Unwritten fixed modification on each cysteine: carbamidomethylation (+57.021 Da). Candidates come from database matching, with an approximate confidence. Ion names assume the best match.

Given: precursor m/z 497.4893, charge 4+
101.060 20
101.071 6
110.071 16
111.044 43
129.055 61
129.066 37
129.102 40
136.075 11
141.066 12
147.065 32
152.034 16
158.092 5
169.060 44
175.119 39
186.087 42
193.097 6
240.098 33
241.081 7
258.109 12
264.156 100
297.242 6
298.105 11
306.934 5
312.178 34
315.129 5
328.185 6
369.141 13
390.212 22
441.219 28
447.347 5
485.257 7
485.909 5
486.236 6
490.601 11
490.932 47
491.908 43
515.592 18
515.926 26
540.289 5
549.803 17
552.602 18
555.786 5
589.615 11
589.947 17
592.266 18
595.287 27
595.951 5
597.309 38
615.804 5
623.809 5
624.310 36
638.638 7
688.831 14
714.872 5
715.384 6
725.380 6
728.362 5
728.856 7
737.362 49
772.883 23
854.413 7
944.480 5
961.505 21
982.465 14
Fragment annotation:
imm Q	101.071
imm H	110.071
a2	158.092
b2-NH3	169.060
y1	175.119
b2	186.087
b3-NH3	298.105
y2	312.178
b3	315.129
y3	441.219
y12 3+	491.908
y13 3+	515.592
y13 3+ M+1	515.926
y4	540.289
y9 2+	555.786
y5	597.309
y10-NH3 2+	615.804
y10 2+	624.310
y11 2+	688.831
y12-H2O 2+	728.362
y12-NH3 2+	728.856
y12 2+	737.362
y13 2+	772.883
y7	854.413
y8	982.465
Leading candidate: GQEQAPEHKQEQGVEHR
Estimated confidence: near certain
Molecular formula: C81H127N29O30
Calculated mass: 1985.9304 Da
Precursor mass error: -1.1 ppm
Source protein: Acrosin-binding protein (ACRBP, Q8NEB7)
Protein positions: 188-204
Precursor neutral mass: 1985.928 Da
Order not shown by the fragments: G1-Q2, E11-Q12

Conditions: Organism of origin: Homo sapiens. Recorded for this sample: material: ejaculated spermatozoa. Fragmentation by HCD.